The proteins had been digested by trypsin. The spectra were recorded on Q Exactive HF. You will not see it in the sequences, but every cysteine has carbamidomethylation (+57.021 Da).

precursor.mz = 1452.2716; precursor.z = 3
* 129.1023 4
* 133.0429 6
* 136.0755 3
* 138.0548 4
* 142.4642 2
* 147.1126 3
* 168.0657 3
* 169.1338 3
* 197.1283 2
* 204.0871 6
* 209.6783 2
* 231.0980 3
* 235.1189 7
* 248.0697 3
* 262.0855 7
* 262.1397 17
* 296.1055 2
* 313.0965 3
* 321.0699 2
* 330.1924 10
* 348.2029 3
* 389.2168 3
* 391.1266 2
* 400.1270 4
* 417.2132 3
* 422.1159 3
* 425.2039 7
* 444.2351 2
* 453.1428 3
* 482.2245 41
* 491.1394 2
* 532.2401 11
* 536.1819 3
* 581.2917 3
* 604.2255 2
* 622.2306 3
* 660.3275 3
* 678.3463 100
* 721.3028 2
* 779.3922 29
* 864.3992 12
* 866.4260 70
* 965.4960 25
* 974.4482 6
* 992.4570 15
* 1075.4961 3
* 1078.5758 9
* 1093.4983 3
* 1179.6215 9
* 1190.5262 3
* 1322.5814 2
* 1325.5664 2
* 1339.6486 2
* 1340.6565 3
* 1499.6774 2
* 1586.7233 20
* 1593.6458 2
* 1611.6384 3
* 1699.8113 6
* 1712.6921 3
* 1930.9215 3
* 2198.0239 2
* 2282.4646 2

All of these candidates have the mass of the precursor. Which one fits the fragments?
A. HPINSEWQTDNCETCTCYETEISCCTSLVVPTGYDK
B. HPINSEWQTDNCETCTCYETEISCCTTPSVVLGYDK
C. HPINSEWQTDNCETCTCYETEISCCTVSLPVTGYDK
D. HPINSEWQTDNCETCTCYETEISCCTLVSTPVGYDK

D fits best.

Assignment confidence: 99%
Peak labels:
678.3463 y6
866.4260 y8
482.2245 y4
779.3922 y7
965.4960 y9
1586.7233 y14
262.1397 y2
992.4570 b8
864.3992 b7
532.2401 int. PVGYD
330.1924 b3-H2O
1078.5758 y10
1179.6215 y11
235.1189 b2
262.0855 int. TC
425.2039 y3
133.0429 imm. C(cam)
1699.8113 y15
974.4482 b8-H2O
129.1023 y1-H2O
1611.6384 b13
147.1126 y1
348.2029 b3
453.1428 int. CYE
136.0755 imm. Y
1340.6565 y12 iso1
417.2132 int. PVGY
422.1159 int. CTC
581.2917 y5
660.3275 y6-H2O
1093.4983 b9
231.0980 int. ET
169.1338 int. PV-CO
1712.6921 b14
1075.4961 b9-H2O
248.0697 int. SC
1190.5262 b10-H2O
1499.6774 y13
1322.5814 b11
1339.6486 y12
1593.6458 b13-H2O
197.1283 int. PV
444.2351 b4-H2O
391.1266 int. CET
321.0699 int. CC